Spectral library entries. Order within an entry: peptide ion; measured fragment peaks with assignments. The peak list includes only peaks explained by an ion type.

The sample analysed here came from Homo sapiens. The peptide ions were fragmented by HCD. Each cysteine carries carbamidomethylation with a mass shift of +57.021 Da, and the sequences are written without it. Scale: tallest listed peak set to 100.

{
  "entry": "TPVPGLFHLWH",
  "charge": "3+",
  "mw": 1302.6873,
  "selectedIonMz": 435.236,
  "peakList": [[503.766, 100, "y8²⁺"], [156.077, 65, "y1"], [169.133, 65, "internal-PV-CO"], [110.071, 35, "H immonium"], [455.240, 29, "y3"], [171.113, 25, "a2"], [155.081, 24, "internal-PG"], [342.156, 23, "y2"], [268.165, 20, "internal-PGL"], [199.107, 20, "b2"], [197.128, 20, "internal-PV"], [120.081, 16, "F immonium"], [665.379, 16, "internal-PGLFHL"], [592.299, 16, "y4"], [739.367, 15, "y5"], [552.293, 15, "internal-PGLFH"], [909.468, 15, "y7"], [1006.528, 12, "y8"], [398.217, 11, "internal-LFH"], [415.234, 7, "internal-PGLF"], [298.175, 7, "b3"], [285.133, 7, "internal-FH"], [157.082, 7, "y1+i"], [296.653, 7, "y4²⁺"], [401.553, 6, "y10³⁺"], [159.091, 5, "W immonium"], [336.179, 5, "y8³⁺"], [437.230, 5, "y3-H2O"], [370.188, 5, "y5²⁺"], [127.086, 4, "internal-PG-CO"], [251.150, 4, "internal-HL"], [584.295, 4, "internal-FHLW"], [426.729, 4, "y6²⁺"], [324.145, 3, "y2-H2O"], [181.097, 2, "b2-H2O"]]
}
Assignment confidence: 99%